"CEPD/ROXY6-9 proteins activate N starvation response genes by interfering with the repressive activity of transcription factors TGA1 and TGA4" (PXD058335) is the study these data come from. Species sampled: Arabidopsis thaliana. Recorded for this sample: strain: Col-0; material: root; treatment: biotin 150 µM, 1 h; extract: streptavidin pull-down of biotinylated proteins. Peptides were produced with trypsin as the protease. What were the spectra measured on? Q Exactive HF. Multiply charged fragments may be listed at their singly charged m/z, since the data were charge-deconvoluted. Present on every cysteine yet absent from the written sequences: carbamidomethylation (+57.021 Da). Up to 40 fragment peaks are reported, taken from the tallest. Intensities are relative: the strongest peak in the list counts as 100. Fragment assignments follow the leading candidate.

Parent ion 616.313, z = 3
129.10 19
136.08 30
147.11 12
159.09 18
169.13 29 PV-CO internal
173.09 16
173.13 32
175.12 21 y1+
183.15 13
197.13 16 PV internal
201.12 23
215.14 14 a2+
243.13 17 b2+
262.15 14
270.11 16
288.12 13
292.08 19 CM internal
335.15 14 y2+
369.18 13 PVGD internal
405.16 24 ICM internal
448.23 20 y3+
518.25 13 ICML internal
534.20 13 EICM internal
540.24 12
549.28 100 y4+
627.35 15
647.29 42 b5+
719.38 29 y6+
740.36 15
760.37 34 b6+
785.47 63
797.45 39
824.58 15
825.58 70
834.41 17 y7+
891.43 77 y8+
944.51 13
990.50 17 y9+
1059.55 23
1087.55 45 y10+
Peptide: IEICMLPVGDGITICR
Probability: 99%
Not ruled out: n/a
Monoisotopic mass: 1845.9151 Da
Matched intensity: 55%
Protein match: Caffeoyl-CoA O-methyltransferase 1 (CCOAOMT1, O49499)
Position in protein: 241-256
Taxon: Arabidopsis thaliana
Precursor neutral mass: 1845.917 Da
Order taken from the database: I1-E2, I3-M5, G11-I12